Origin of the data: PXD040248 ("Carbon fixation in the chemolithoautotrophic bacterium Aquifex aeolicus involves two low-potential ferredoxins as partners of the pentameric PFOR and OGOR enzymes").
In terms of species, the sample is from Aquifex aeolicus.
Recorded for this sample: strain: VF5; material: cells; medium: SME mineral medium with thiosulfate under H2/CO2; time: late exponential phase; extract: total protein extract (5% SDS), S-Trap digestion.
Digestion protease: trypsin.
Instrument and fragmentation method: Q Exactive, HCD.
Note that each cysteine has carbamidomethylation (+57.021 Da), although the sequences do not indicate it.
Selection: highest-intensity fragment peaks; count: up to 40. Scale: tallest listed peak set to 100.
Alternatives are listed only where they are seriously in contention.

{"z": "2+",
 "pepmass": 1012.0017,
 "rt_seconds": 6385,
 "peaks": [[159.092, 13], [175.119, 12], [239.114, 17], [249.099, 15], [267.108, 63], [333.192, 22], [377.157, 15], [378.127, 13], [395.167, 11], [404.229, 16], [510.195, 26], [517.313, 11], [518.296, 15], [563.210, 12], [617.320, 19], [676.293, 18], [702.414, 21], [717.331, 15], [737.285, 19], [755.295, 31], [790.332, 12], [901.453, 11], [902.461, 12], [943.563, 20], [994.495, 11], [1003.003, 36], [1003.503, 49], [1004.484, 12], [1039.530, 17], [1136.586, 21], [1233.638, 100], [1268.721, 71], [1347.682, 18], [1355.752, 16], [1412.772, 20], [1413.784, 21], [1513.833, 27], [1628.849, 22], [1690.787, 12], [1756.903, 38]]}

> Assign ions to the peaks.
[(175.12, "y1"), (239.11, "a2"), (249.10, "b2-H2O"), (267.11, "b2"), (377.16, "b3-H2O"), (395.17, "b3"), (510.20, "b4"), (518.30, "y4"), (702.41, "y6"), (737.29, "b7-H2O"), (755.30, "b7"), (943.56, "y8"), (1003.00, "parent-H2O^2"), (1003.50, "parent-NH3^2"), (1268.72, "y11"), (1355.75, "y12"), (1412.77, "y13"), (1413.78, "y13+i"), (1513.83, "y14"), (1628.85, "y15"), (1756.90, "y16")]

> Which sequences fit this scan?
HEQDTGSPEVQIAILTER (90%)

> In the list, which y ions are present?
y1, y4, y6, y8, y11, y12, y13, y14, y15 and y16.

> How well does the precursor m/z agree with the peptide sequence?
The theoretical m/z is 1012.0082, which gives an error of -6.4 ppm.